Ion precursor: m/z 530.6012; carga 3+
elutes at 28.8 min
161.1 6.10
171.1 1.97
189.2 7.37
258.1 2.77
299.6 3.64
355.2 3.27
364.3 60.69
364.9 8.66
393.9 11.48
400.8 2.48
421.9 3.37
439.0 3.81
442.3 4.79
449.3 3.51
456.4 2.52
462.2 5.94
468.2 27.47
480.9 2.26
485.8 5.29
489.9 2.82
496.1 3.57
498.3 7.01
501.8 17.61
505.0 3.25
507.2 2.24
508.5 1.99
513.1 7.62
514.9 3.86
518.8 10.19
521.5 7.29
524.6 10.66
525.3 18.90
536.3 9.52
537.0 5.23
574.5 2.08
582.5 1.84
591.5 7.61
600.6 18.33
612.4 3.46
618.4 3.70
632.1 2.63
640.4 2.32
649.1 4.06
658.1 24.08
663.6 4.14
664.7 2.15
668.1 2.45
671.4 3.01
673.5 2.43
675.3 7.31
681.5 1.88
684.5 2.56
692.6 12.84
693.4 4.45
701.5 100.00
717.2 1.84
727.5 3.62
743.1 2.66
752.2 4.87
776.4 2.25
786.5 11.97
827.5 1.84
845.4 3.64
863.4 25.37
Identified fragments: 442.3: y4, 727.5: y6, 364.3: y6 2+, 421.9: y7 2+, 485.8: y8 2+, 536.3: y9 2+, 600.6: y10 2+, 658.1: y11 2+, 701.5: y12 2+, 468.2: y12 3+, 752.2: y13 2+, 501.8: y13 3+, 189.2: b2, 863.4: b8, 692.6: y12-H2O 2+, 258.1: b3-H2O, 161.1: a2
Possible identities: {"STSDQTKDERPIGR": "almost certain, 99%"}
Mods: none; Molecular formula: C63H108N22O26; Precursor mass error: +0.8 ppm; Cleavages seen: 9 of 13; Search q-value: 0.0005; Protein match: Synemin (SYNM, A0ABM5EWV9); Protein positions: 494-507; Residues the ladder does not order: E9-R10, P11-R14

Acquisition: Sample source (organism): Pogona vitticeps. enzyme=trypsin. The mass spectrometer was Orbitrap Fusion Lumos. Fragment tolerance: 0.5 m/z.